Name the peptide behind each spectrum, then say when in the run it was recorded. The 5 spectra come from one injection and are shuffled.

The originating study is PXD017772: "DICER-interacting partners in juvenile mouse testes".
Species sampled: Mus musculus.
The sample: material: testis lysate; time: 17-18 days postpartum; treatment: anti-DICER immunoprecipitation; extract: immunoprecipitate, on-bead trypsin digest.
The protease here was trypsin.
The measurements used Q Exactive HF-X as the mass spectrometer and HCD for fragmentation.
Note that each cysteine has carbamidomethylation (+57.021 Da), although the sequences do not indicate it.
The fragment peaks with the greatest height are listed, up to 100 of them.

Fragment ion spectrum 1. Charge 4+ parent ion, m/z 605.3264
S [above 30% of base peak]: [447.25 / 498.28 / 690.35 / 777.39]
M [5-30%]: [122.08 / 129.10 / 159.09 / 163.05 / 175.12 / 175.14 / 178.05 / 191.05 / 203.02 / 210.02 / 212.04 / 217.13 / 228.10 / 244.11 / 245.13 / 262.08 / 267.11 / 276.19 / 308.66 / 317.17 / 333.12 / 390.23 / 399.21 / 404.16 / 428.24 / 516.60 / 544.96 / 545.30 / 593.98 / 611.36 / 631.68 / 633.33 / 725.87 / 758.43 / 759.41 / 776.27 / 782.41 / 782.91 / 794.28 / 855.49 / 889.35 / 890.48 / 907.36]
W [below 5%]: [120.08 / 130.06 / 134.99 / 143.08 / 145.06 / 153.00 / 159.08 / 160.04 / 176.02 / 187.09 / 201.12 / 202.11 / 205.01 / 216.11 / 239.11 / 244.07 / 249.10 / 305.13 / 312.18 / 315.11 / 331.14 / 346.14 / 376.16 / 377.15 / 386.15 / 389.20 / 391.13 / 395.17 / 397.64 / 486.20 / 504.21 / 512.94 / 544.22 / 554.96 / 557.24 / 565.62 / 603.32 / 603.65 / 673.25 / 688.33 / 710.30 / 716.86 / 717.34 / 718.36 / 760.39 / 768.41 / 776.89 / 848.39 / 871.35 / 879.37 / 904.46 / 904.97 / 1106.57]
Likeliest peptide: HEQISDLDRLKDLPFIVSHR
P(correct): 99%
Ion assignments: 120.08 immonium F | 175.12 y1 | 239.11 a2 | 249.10 b2-H2O | 267.11 b2 | 312.18 y2 | 377.15 b3-H2O | 395.17 b3 | 399.21 y3 | 428.24 y7²⁺ | 498.28 y4 | 603.32 b15³⁺ | 603.65 b15³⁺ iso1 | 611.36 y5 | 710.30 b6 | 716.86 b12-H2O²⁺ | 725.87 b12²⁺ | 758.43 y6 | 782.41 b13²⁺ | 782.91 b13²⁺ iso1 | 855.49 y7 | 904.46 b15²⁺ | 904.97 b15²⁺ iso1
Recorded at 23.5 min

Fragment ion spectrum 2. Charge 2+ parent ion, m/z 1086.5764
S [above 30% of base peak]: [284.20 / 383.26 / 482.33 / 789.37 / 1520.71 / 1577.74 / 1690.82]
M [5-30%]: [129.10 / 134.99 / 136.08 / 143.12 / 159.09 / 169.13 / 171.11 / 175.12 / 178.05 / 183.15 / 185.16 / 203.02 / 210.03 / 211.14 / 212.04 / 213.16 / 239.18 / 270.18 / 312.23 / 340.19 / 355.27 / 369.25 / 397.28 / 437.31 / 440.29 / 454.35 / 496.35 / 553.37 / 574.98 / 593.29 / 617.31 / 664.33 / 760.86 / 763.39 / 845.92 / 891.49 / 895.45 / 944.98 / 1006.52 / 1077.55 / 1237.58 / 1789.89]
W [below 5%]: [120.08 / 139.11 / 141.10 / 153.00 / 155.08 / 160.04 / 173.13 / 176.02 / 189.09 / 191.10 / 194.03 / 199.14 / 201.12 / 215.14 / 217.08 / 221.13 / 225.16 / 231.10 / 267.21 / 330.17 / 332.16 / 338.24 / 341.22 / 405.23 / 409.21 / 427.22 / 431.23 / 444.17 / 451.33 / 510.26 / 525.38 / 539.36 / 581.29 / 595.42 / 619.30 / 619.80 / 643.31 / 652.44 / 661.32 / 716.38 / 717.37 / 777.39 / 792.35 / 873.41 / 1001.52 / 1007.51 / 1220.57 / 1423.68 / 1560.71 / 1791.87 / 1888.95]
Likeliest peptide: AVLVVLGPWCADKVAGMMVR
P(correct): 99%
Ion assignments: 143.12 a2 | 155.08 int. GP | 159.09 immonium W | 171.11 b2 | 175.12 y1 | 185.16 int. VL-CO | 199.14 int. VV | 213.16 int. VL | 270.18 int. VLG | 284.20 b3 | 312.23 int. VLV | 355.27 a4 | 369.25 int. VVLG | 383.26 b4 | 405.23 y3 | 444.17 int. PWC | 482.33 b5 | 593.29 y5 | 595.42 b6 | 652.44 b7 | 664.33 y6 | 760.86 y13²⁺ | 763.39 y7 | 789.37 y14²⁺ | 845.92 y15²⁺ | 891.49 y8 | 895.45 y16²⁺ | 944.98 y17²⁺ | 1001.52 y18²⁺ | 1006.52 y9 | 1077.55 y10 | 1220.57 y11-NH3 | 1237.58 y11 | 1423.68 y12 | 1520.71 y13 | 1560.71 y14-NH3 | 1577.74 y14 | 1690.82 y15 | 1789.89 y16 | 1888.95 y17
Recorded at 29.5 min

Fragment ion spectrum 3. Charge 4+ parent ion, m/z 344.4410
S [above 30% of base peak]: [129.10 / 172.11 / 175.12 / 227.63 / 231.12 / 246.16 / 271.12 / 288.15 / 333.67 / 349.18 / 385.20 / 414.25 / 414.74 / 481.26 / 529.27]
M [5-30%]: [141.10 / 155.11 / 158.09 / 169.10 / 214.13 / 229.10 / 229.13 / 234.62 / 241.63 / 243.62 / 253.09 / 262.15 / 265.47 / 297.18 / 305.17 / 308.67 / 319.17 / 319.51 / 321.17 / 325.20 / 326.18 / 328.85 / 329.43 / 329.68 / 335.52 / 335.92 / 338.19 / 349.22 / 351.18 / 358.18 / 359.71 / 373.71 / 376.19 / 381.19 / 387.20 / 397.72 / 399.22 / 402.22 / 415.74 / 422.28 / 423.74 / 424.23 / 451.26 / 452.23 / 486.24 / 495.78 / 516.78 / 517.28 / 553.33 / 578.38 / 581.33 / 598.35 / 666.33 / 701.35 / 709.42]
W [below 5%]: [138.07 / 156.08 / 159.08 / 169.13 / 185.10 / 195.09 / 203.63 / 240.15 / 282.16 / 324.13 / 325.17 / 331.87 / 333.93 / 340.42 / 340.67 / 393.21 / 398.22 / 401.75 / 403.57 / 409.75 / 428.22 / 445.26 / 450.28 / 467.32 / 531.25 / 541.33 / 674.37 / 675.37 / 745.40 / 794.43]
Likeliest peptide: MRPPVKHDAPAR
P(correct): 99%
Ion assignments: 141.10 int. AP-CO | 158.09 y1-NH3 | 169.10 int. AP | 172.11 y3²⁺ | 175.12 y1 | 229.13 y2-NH3 | 241.63 b4²⁺ | 246.16 y2 | 253.09 int. HD | 271.12 b2-NH3 | 282.16 b5-H2O²⁺ | 288.15 b2 | 321.17 b8³⁺ | 324.13 int. HDA | 325.20 y3-H2O | 326.18 y3-NH3 | 333.67 y6²⁺ | 381.19 int. KHD | 385.20 b3 | 397.72 y7²⁺ | 414.25 y4 | 414.74 b7-H2O²⁺ | 422.28 int. PPVK | 423.74 b7²⁺ | 452.23 int. KHDA | 481.26 b8²⁺ | 495.78 y9²⁺ | 516.78 b9²⁺ | 529.27 y5 | 666.33 y6 | 674.37 int. PPVKHD | 709.42 b6 | 794.43 y7
Recorded at 6.4 min

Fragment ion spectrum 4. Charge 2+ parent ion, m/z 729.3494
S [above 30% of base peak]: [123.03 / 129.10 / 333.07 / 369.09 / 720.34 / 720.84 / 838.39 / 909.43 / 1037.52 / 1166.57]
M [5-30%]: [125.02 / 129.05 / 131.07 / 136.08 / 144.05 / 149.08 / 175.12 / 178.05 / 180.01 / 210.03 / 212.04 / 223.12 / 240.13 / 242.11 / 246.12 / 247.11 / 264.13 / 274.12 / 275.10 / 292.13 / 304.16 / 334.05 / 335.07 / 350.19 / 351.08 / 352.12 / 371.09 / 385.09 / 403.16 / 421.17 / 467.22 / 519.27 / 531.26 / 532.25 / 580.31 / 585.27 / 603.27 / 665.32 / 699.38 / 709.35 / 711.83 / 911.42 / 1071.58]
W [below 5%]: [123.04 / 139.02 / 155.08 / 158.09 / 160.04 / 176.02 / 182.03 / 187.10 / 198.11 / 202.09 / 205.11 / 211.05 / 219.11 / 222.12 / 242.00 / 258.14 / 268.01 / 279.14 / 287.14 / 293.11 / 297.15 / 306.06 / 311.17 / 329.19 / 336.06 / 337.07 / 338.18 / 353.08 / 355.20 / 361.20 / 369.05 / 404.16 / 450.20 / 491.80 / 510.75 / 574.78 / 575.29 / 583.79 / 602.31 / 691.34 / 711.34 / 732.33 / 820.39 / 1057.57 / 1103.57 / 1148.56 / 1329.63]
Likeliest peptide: QYEKAEELYER
P(correct): 99%
Ion assignments: 136.08 immonium Y | 158.09 y1-NH3 | 175.12 y1 | 240.13 int. EK-H2O | 258.14 int. EK | 264.13 a2 | 274.12 b2-H2O | 275.10 b2-NH3 | 287.14 y2-NH3 | 292.13 b2 | 293.11 int. YE | 304.16 y2 | 403.16 b3-H2O | 421.17 b3 | 450.20 y3-NH3 | 467.22 y3 | 510.75 y8-NH3²⁺ | 519.27 y8²⁺ | 531.26 b4-H2O | 574.78 y9-H2O²⁺ | 575.29 y9-H2O²⁺ iso1 | 580.31 y4 | 583.79 y9²⁺ | 603.27 b5-NH3 | 665.32 y10²⁺ | 691.34 y5-H2O | 709.35 y5 | 720.34 precursor-H2O²⁺ | 720.84 precursor-NH3²⁺ | 820.39 y6-H2O | 838.39 y6 | 909.43 y7 | 1037.52 y8 | 1148.56 y9-H2O | 1166.57 y9 | 1329.63 y10
Recorded at 12.3 min

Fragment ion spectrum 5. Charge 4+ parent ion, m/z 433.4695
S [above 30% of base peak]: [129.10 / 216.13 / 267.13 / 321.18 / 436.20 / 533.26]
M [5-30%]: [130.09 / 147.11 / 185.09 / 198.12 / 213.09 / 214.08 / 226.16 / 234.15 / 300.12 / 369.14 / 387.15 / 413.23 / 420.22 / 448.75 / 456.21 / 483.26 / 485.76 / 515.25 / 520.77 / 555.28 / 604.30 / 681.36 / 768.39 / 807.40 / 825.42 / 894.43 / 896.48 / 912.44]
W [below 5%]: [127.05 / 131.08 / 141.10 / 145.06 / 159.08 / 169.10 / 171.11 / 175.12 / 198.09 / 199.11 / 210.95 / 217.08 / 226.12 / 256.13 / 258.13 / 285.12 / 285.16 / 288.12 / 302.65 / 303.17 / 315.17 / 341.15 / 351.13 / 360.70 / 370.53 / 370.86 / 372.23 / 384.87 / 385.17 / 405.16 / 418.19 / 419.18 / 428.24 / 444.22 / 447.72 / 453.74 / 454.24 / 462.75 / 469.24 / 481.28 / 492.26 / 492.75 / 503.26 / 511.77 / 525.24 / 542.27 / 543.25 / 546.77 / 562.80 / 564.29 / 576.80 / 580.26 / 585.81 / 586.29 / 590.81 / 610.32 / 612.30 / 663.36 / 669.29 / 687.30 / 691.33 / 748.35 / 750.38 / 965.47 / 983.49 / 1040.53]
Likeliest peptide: SKPKPASEASGSAPDSSK
P(correct): 99%
Ion assignments: 127.05 int. SG-H2O | 129.10 y1-H2O | 130.09 y1-NH3 | 131.08 int. AS-CO | 141.10 int. PA-CO | 145.06 int. SG | 147.11 y1 | 159.08 int. AS | 169.10 int. PA | 185.09 int. PD-CO | 198.12 b2-H2O | 199.11 b2-NH3 | 213.09 int. PD | 216.13 b2 | 217.08 int. SE | 226.16 int. KP | 234.15 y2 | 256.13 int. PAS | 258.13 y5-H2O²⁺ | 267.13 y5²⁺ | 288.12 int. ASE | 300.12 int. PDS | 302.65 y6²⁺ | 303.17 y3-H2O | 321.18 y3 | 385.17 int. PASE | 387.15 int. PDSS | 413.23 b8²⁺ | 418.19 y9²⁺ | 419.18 y4-NH3 | 436.20 y4 | 448.75 b9²⁺ | 481.28 int. PKPAS | 483.26 b10-H2O²⁺ | 492.26 b10²⁺ | 511.77 b11-H2O²⁺ | 515.25 y5-H2O | 520.77 b11²⁺ | 533.26 y5 | 555.28 b12-H2O²⁺ | 564.29 b12²⁺ | 590.81 b13-H2O²⁺ | 604.30 y6 | 610.32 int. PKPASE | 691.33 y7 | 748.35 y8 | 896.48 b9 | 1040.53 b11
Recorded at 5.9 min